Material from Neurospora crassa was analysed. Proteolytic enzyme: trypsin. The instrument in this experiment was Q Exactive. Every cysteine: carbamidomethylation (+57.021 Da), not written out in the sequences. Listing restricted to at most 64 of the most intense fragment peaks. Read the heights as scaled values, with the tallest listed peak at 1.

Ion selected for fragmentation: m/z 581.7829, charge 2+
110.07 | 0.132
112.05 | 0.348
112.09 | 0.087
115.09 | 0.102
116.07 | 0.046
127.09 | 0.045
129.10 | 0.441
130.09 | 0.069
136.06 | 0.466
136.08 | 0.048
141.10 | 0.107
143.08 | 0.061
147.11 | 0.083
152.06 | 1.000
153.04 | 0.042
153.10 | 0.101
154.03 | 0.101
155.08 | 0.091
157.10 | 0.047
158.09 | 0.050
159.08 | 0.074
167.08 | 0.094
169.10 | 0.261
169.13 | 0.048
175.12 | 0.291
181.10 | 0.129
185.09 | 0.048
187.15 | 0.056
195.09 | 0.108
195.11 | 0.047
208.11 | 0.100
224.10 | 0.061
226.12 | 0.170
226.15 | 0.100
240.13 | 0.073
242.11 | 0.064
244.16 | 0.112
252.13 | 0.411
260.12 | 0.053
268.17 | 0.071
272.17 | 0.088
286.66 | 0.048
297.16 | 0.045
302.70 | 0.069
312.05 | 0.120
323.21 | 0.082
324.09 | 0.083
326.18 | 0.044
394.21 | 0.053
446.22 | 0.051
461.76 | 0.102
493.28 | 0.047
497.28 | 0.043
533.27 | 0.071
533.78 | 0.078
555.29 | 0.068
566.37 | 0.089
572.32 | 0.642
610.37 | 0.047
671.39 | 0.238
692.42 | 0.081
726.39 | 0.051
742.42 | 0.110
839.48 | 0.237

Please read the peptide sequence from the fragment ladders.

The 2+ precursor ion, m/z 581.7829, has neutral mass 1161.551 Da.

The y ions, taken from the C-terminus, build up from water plus a proton (19.018):
y1 175.12: +156.10 = R
y 572.32: +397.20 = a gap of unknown composition
y 671.39: +99.07 = V
y 742.42: +71.03 = A
y 839.48: +97.06 = P
Remainder from the last y ion to MH+: 323.08 = a gap consistent with C(+57.02) + Y

In the b series, reading runs from the N-terminus and begins at a proton (1.007):
b2 143.08: +142.07 = perhaps A + A
b3 324.09: +181.01 = T(+79.97)

These singly charged ions give only part of the sequence: {142.07}T[Phospho]PAV{397.20}R.

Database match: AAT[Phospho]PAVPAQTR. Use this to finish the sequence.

142.07 = AA (calculated 142.074)
397.20 = PAQT (calculated 397.196)
The peptide's calculated mass is 1161.554 Da.

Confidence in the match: 99%
Peak identities: 112.09 (Imm-R-NH3) | 115.09 (a2) | 143.08 (b2) | 158.09 (y1-NH3) | 175.12 (y1) | 226.12 (b3-H3PO4) | 268.17 (internal PAV) | 286.66 (y5++) | 297.16 (internal PAQ) | 324.09 (b3) | 394.21 (b5-H3PO4) | 461.76 (y9-H3PO4++) | 493.28 (b6-H3PO4) | 497.28 (y10-H3PO4++) | 555.29 (y5-NH3) | 572.32 (y5) | 671.39 (y6) | 742.42 (y7) | 839.48 (y8)